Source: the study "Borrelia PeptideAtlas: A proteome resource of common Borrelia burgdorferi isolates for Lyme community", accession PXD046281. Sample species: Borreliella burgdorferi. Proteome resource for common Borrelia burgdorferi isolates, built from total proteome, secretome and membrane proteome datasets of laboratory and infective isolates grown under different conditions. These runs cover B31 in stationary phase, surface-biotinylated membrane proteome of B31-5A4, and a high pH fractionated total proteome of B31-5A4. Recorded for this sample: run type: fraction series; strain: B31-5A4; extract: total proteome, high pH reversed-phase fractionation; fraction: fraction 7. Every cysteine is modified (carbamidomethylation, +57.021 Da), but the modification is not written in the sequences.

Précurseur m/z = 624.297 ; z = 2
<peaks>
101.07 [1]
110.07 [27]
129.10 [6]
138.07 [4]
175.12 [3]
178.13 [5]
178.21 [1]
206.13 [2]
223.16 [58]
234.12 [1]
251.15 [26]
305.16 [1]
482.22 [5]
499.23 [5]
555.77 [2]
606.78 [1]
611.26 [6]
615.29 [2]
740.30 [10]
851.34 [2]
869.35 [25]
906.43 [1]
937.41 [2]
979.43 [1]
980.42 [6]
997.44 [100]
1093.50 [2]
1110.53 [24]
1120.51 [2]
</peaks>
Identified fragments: y1 +R = 175.12; y3 +CF = 482.22; y4 +E = 611.26; y5 +E = 740.30; y6 +E = 869.35; y7 +K = 997.44; y7++ = 499.23; y8 +I = 1110.53; y8++ = 555.77; b2 +HI = 251.15; y2-NH3 = 305.16; y6-H2O = 851.34; y7-H2O = 979.43; y7-NH3 = 980.42; y8-NH3 = 1093.50; a2 = 223.16; precursor-H2O++ = 615.29; H immonium = 110.07
Possible peptides:
- HIKEEECFR	0.99
Modified residues: only the fixed ones | Elemental formula: C53H82N16O17S | Theoretical neutral mass: 1246.5765 Da | Explained intensity: 92% | Cleavages seen: 7 of 8 | Order not fixed by the main ion series: C7-F8